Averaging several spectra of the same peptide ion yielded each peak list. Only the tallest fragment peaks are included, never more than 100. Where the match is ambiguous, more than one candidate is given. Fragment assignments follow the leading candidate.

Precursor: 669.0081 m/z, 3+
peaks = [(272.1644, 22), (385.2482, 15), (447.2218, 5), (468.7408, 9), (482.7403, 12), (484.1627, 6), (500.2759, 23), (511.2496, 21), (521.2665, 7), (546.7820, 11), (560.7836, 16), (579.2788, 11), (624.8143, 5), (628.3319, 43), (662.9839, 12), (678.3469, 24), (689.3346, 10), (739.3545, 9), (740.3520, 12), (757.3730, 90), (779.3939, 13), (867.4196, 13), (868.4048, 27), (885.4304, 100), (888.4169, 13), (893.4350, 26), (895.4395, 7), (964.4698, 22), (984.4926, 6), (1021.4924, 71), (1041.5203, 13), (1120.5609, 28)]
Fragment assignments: y2 at 272.16 | y3 at 385.25 | b9++ at 447.22 | b10++ at 482.74 | y4 at 500.28 | b11++ at 511.25 | y9++ at 521.27 | b12++ at 560.78 | b5 at 579.28 | b13++ at 624.81 | y5 at 628.33 | b6 at 678.35 | b14++ at 689.33 | y6-NH3 at 740.35 | y6 at 757.37 | b7 at 779.39 | b17++ at 867.42 | y7-NH3 at 868.40 | y7 at 885.43 | b9 at 893.44 | b10 at 964.47 | y8 at 984.49 | b11 at 1021.49 | y9 at 1041.52 | b12 at 1120.56
What it could be:
1) AEIHQVTGGAGVQEQDLPR [99%]
Modifications: none; Monoisotopic mass: 2004.0025 Da

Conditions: Sample species: Zea mays. The fragments were produced by CID.